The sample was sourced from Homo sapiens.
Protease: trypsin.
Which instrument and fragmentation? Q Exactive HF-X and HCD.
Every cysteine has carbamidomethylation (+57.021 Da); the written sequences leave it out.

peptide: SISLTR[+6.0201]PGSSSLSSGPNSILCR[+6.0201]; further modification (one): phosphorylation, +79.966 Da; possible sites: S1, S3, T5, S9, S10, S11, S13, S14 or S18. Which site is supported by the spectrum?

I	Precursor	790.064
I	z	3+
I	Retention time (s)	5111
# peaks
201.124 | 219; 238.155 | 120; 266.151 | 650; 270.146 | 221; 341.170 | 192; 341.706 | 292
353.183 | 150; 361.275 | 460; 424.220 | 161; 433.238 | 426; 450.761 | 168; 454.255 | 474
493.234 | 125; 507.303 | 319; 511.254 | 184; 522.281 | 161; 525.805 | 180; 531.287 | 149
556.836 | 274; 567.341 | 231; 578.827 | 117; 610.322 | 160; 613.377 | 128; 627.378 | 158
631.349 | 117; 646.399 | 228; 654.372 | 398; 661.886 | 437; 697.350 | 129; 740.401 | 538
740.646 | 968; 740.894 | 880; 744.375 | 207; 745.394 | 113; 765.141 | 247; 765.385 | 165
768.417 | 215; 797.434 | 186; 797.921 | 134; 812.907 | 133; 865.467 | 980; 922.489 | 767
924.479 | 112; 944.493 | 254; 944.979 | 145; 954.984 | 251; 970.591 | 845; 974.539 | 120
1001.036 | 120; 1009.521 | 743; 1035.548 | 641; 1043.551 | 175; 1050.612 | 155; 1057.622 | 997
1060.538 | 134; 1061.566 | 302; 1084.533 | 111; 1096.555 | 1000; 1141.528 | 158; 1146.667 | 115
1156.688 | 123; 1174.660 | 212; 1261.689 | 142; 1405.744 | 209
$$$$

A modification at S3 accounts for b2 at 201.124 and y20 2+ at 1084.533, whereas one at S1 does not. Looking at y18 2+ at 944.493 and y19 2+ at 1001.036, the match is with S3, not with T5. There is a fit between b6 at 744.375, y16 2+ at 812.907 and y18 2+ at 944.493 and S3, and none between b6 at 744.375, y16 2+ at 812.907 and y18 2+ at 944.493 and S9. The location is S3: SIS[+79.9663]LTR[+6.0201]PGSSSLSSGPNSILCR[+6.0201].

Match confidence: near certain
Assignments: {"y2": 341.17, "y3": 454.26, "y4": 567.34, "y5": 654.37, "y6": 768.42, "y7": 865.47, "y7 2+": 433.24, "y8": 922.49, "y9": 1009.52, "y10": 1096.56, "y16 2+": 812.91, "y18 2+": 944.49, "y19 2+": 1001.04, "y20 2+": 1084.53, "b2": 201.12, "b6": 744.38, "y20-H3PO4 2+": 1035.55, "b3-H3PO4": 270.15, "b6-H3PO4": 646.40, "b10-H3PO4": 974.54, "b11-H3PO4": 1061.57, "b11-H2O": 1141.53, "b11-H3PO4 2+": 531.29, "b12-H3PO4": 1174.66, "b13-H3PO4": 1261.69, "b13-H3PO4 2+": 631.35, "b15-H3PO4": 1405.74}